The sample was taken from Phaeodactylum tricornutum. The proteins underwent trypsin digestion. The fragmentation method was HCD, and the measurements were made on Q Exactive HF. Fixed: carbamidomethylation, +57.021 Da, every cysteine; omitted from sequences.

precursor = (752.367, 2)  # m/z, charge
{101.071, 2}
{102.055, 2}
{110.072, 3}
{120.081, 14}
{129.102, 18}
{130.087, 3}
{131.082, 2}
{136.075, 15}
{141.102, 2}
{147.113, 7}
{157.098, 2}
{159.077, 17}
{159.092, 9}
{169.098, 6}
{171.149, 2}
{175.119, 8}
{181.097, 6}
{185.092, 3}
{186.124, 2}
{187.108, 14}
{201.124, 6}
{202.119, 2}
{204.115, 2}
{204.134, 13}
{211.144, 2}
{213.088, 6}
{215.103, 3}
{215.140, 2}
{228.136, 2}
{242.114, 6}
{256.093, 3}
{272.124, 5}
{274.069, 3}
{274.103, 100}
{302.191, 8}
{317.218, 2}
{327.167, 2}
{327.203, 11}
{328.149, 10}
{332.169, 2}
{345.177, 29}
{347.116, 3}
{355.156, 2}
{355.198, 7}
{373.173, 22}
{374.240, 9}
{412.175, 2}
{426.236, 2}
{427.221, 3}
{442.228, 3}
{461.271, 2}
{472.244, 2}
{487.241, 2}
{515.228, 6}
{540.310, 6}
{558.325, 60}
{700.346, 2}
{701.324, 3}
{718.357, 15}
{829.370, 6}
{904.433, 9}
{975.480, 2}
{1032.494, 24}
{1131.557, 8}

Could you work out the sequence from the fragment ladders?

From precursor m/z 752.367 and charge 2+, the neutral mass comes to 1502.719 Da.

Starting from water plus a proton (19.018), the y series reads from the C-terminus:
y1 147.113: +128.095 = K
y2 204.134: +57.021 = G
y3 317.218: +113.084 = L/I
y4 374.240: +57.022 = G
y5 461.271: +87.031 = S
y6 558.325: +97.054 = P
y7 718.357: +160.032 = C(+57.02)
y8 904.433: +186.076 = W
y9 975.480: +71.047 = A
y10 1032.494: +57.014 = G
y11 1131.557: +99.063 = V
Remainder from the last y ion to MH+: 372.17 = possibly W + W

b series, reading in from the N-terminus, initial value a proton (1.007):
b2 159.077: +158.070 = a gap that could be A + S, or G + T
b3 274.103: +115.026 = D
b4 373.173: +99.070 = V
b5 472.244: +99.071 = V

Combined: [158.070 Da]DVVGAWCPSGLGK. These steps give only the mass of each gap. L = Leu or Ile.

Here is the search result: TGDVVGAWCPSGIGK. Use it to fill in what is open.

158.070: TG, 158.069 by calculation
Total: 1502.719 Da calculated, 1502.719 Da from the precursor.

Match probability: 99%
Fragment ions: 129.102 = y1-H2O, 130.087 = y1-NH3, 131.082 = a2, 147.113 = y1, 157.098 = internal-VG, 159.077 = b2, 159.092 = immonium W, 185.092 = internal-PS, 186.124 = y2-H2O, 187.108 = y2-NH3, 204.134 = y2, 215.103 = internal-DV, 228.136 = internal-VGA, 242.114 = internal-PSG, 256.093 = b3-H2O, 272.124 = internal-GDV, 274.103 = b3, 317.218 = y3, 327.203 = internal-VVGA, 345.177 = a4, 347.116 = internal-WC, 355.198 = internal-PSGI, 373.173 = b4, 374.240 = y4, 461.271 = y5, 472.244 = b5, 540.310 = y6-H2O, 558.325 = y6, 700.346 = y7-H2O, 701.324 = y7-NH3, 718.357 = y7, 904.433 = y8, 975.480 = y9, 1032.494 = y10, 1131.557 = y11